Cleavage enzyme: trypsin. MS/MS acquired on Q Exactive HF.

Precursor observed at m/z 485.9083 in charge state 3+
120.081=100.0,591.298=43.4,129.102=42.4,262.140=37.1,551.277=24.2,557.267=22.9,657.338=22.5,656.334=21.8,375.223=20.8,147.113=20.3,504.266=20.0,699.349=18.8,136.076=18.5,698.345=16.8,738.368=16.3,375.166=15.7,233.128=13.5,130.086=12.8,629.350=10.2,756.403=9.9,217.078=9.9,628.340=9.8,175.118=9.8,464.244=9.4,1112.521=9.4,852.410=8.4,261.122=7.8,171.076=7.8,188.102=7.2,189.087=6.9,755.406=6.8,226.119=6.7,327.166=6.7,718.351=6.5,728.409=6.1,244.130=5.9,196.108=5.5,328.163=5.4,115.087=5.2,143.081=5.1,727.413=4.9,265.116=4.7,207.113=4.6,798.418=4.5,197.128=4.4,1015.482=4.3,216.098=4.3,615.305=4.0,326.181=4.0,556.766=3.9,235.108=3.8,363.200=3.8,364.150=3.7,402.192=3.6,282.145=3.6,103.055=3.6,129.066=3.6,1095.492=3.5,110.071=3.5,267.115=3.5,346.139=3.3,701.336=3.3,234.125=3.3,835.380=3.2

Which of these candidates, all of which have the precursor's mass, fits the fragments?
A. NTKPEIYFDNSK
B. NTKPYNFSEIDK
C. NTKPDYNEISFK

Which one? B, NTKPYNFSEIDK. Matching the b and y ions to the spectrum gives 5 for A, 11 for B and 5 for C.

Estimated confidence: 0.99
Fragment assignments: 147.113 y1, 262.140 y2, 375.223 y3, 504.266 y4, 591.298 y5, 738.368 y6, 852.410 y7, 1112.521 y9, 556.766 y9(2+), 216.098 b2, 718.351 b6, 129.102 y1-H2O, 130.086 y1-NH3, 244.130 y2-H2O, 835.380 y7-NH3, 1095.492 y9-NH3, 326.181 b3-H2O, 327.166 b3-NH3, 188.102 a2, 207.113 int(FS-CO), 233.128 int(PY-CO), 235.108 int(FS), 261.122 int(PY), 346.139 int(FSE-H2O), 364.150 int(FSE), 375.166 int(PYN), 120.081 Imm-F, 136.076 Imm-Y